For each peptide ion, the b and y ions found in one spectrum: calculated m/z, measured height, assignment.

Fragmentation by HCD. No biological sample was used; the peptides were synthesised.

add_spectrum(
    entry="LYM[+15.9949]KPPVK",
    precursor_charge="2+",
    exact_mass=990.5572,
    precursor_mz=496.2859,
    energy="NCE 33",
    moz=np.array([147.113, 246.181, 277.155, 325.173, 343.234, 358.212, 373.699, 424.190, 439.744, 440.287, 552.285, 568.382, 649.338, 715.417, 845.459, 878.480]),
    RelativeIntensity=np.array([27, 3, 15, 3, 11, 10, 5, 5, 36, 100, 3, 28, 3, 47, 5, 19]),
    ion=["y1", "y2", "b2", "b5++", "y3", "y6++", "b6++", "b3", "y7++", "y4", "b4", "y5", "b5", "y6", "b7", "y7"]
)

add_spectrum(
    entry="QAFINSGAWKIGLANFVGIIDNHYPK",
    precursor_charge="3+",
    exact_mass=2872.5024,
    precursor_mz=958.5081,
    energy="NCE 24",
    moz=np.array([200.103, 244.166, 347.171, 407.229, 460.255, 651.846, 658.331, 708.867, 773.358, 786.420, 789.389, 829.438, 859.954, 886.442, 909.489, 975.468, 999.526, 1056.547, 1107.097, 1150.613, 1155.616, 1207.634, 1264.176, 1315.679, 1337.711, 1416.727]),
    RelativeIntensity=np.array([38, 38, 50, 12, 25, 12, 25, 12, 25, 25, 12, 25, 38, 50, 25, 12, 12, 100, 25, 38, 38, 50, 25, 25, 25, 12]),
    ion=["b2", "y2", "b3", "y3", "b4", "y11++", "y5", "y12++", "y6", "b15++", "b8", "y15++", "b16++", "y7", "b17++", "b9", "y8", "y9", "y20++", "y21++", "y10", "y22++", "y23++", "b24++", "y24++", "y12"]
)

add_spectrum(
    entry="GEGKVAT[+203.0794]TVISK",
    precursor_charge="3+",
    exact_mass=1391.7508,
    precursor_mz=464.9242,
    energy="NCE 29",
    moz=np.array([147.113, 187.071, 234.145, 244.093, 347.229, 372.188, 446.297, 471.256, 542.293, 547.345]),
    RelativeIntensity=np.array([29, 21, 100, 2, 43, 23, 12, 63, 20, 15]),
    ion=["y1", "b2", "y2", "b3", "y3", "b4", "y4", "b5", "b6", "y5"]
)

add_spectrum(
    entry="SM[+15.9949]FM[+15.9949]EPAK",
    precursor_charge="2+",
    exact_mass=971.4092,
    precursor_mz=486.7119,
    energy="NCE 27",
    moz=np.array([147.113, 218.150, 235.075, 315.203, 369.678, 382.143, 443.196, 444.245, 529.179, 591.281, 658.221, 738.349, 826.311, 885.384]),
    RelativeIntensity=np.array([7, 2, 33, 20, 4, 4, 12, 7, 3, 17, 4, 100, 2, 2]),
    ion=["y1", "y2", "b2", "y3", "y6++", "b3", "y7++", "y4", "b4", "y5", "b5", "y6", "b7", "y7"]
)

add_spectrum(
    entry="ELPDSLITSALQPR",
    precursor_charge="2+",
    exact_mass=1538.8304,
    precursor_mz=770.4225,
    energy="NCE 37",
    moz=np.array([175.119, 243.134, 272.172, 400.230, 513.314, 542.246, 584.352, 649.359, 655.330, 671.383, 772.431, 885.515, 998.599, 1085.631, 1200.658, 1297.711]),
    RelativeIntensity=np.array([4, 4, 22, 8, 10, 3, 12, 1, 3, 31, 100, 72, 18, 25, 15, 21]),
    ion=["y1", "b2", "y2", "y3", "y4", "b5", "y5", "y12++", "b6", "y6", "y7", "y8", "y9", "y10", "y11", "y12"]
)

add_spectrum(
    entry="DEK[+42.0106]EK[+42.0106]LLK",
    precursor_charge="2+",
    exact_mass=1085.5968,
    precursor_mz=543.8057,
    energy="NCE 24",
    moz=np.array([147.113, 245.077, 260.197, 373.281, 415.182, 421.771, 486.292, 543.386, 672.429, 714.330, 827.415, 842.535, 940.499]),
    RelativeIntensity=np.array([55, 45, 30, 20, 41, 84, 12, 26, 93, 14, 22, 100, 22]),
    ion=["y1", "b2", "y2", "y3", "b3", "y6++", "y7++", "y4", "y5", "b5", "b6", "y6", "b7"]
)

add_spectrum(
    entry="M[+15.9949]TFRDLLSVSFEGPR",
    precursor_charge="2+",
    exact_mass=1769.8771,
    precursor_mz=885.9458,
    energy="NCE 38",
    moz=np.array([175.119, 272.172, 329.193, 458.236, 605.304, 688.370, 692.336, 761.904, 780.371, 791.405, 812.428, 878.437, 991.521, 1104.605, 1219.632]),
    RelativeIntensity=np.array([38, 12, 100, 8, 11, 7, 27, 28, 6, 16, 36, 59, 48, 40, 49]),
    ion=["y1", "y2", "y3", "y4", "y5", "y12++", "y6", "y13++", "b6", "y7", "y14++", "y8", "y9", "y10", "y11"]
)

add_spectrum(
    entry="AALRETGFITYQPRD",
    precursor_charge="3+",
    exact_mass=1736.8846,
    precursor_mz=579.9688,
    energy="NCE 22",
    moz=np.array([134.045, 143.081, 258.132, 339.664, 387.199, 390.188, 412.267, 423.727, 446.730, 480.269, 515.257, 520.264, 530.793, 612.325, 642.357, 676.354, 678.321, 699.378, 779.368, 798.412, 802.931, 846.447, 892.452, 959.531, 1060.579, 1223.642]),
    RelativeIntensity=np.array([4, 3, 3, 17, 66, 38, 1, 24, 18, 24, 50, 1, 49, 4, 3, 7, 67, 13, 100, 4, 1, 86, 12, 36, 14, 3]),
    ion=["y1", "b2", "y4++", "y5++", "y3", "y6++", "b4", "b8++", "y7++", "b9++", "y4", "y8++", "b10++", "b11++", "b6", "b12++", "y5", "b7", "y6", "y13++", "b14++", "b8", "y7", "b9", "b10", "b11"]
)

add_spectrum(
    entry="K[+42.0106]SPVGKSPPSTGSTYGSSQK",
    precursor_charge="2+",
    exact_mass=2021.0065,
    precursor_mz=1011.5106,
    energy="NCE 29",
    moz=np.array([258.145, 275.171, 362.203, 454.266, 506.257, 511.287, 639.382, 648.807, 669.320, 726.414, 784.881, 882.942, 914.421, 926.458, 1199.554, 1296.607, 1383.639, 1568.755]),
    RelativeIntensity=np.array([22, 4, 6, 20, 14, 8, 6, 5, 5, 55, 16, 88, 8, 7, 13, 100, 53, 15]),
    ion=["b2", "y2", "y3", "b4", "y5", "b5", "b6", "y13++", "y6", "b7", "y16++", "y18++", "y9", "y19++", "y12", "y13", "y14", "y16"]
)

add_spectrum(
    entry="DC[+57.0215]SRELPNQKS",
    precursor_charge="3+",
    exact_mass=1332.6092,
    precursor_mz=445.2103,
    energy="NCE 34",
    moz=np.array([106.050, 234.145, 260.103, 276.065, 287.153, 324.624, 362.203, 381.166, 429.692, 476.246, 486.267, 519.198, 529.783, 573.299, 609.798, 614.791, 648.241, 761.325, 972.420]),
    RelativeIntensity=np.array([29, 24, 8, 26, 85, 33, 15, 7, 2, 35, 45, 14, 42, 99, 7, 2, 100, 42, 3]),
    ion=["y1", "y2", "b4++", "b2", "y5++", "b5++", "y3", "b6++", "b7++", "y4", "y8++", "b4", "y9++", "y5", "y10++", "b10++", "b5", "b6", "b8"]
)